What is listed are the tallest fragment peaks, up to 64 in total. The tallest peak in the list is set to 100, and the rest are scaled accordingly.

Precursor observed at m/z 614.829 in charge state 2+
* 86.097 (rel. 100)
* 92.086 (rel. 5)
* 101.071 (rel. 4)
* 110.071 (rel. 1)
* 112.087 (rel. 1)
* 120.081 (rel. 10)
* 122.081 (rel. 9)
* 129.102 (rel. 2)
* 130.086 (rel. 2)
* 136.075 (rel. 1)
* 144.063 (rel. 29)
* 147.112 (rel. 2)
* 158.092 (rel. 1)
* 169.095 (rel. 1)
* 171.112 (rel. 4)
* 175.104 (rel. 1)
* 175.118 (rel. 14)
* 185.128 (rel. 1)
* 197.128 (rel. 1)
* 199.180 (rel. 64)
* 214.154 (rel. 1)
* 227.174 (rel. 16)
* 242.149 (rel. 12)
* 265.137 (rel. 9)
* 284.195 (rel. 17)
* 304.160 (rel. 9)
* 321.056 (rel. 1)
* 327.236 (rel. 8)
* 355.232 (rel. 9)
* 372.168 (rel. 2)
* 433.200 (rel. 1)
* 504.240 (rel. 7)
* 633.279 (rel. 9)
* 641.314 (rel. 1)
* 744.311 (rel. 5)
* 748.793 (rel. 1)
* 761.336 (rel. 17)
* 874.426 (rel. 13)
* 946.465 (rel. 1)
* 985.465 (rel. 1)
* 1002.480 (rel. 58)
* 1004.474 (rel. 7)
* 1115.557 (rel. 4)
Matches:
* IIGAIQEAEER, probability 0.99
PTMs: none; Elemental formula: C52H89N15O19; Bonds covered: 10 of 10; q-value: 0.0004; Measured neutral mass: 1227.643 Da; Residues whose order the peaks leave open: none
Fragment annotation: 86.097 [immonium L/I], 101.071 [immonium Q], 112.087 [immonium R-NH3], 158.092 [y1-NH3], 171.112 [int IG], 175.118 [y1], 185.128 [int AI], 199.180 [a2], 214.154 [int IQ-CO], 227.174 [b2], 242.149 [int IQ], 284.195 [b3], 304.160 [y2], 327.236 [a4], 355.232 [b4], 372.168 [y6-H2O++], 433.200 [y3], 504.240 [y4], 633.279 [y5], 744.311 [y6-NH3], 761.336 [y6], 874.426 [y7], 1002.480 [y9], 1115.557 [y10]

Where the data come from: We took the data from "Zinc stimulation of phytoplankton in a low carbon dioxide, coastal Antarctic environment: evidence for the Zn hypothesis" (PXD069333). Sample conditions: organism: marine phytoplankton community (marine metagenome); material: seawater particulate biomass on GFF filter; setting: coastal Antarctic surface ocean, shipboard incubation; treatment: zinc. Protease: trypsin. Mass spectrometer: Orbitrap Fusion.